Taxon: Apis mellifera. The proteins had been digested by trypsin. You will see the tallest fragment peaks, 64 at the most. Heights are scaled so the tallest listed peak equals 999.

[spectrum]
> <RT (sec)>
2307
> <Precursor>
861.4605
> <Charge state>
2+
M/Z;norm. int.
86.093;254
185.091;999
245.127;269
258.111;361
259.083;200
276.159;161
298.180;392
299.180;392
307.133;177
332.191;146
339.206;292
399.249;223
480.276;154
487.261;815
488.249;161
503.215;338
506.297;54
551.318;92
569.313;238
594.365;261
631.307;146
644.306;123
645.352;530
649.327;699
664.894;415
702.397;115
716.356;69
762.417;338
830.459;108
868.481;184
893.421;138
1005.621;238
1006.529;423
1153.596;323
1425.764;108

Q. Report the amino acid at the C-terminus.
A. Lysine [K].

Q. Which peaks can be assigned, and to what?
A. 276.159 -> y2; 649.327 -> y5; 762.417 -> y6; 893.421 -> y7; 1006.529 -> y8; 1153.596 -> y9; 185.091 -> b2; 298.180 -> b3; 569.313 -> b6; 631.307 -> y5-H2O; 480.276 -> b5-H2O; 551.318 -> b6-H2O; 245.127 -> internal-PF; 487.261 -> internal-IPFE; 503.215 -> internal-PFEE

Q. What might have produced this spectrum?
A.
- SPIISAFLMIPFEEK (confident, 99%)

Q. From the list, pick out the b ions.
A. b2, b3 and b6.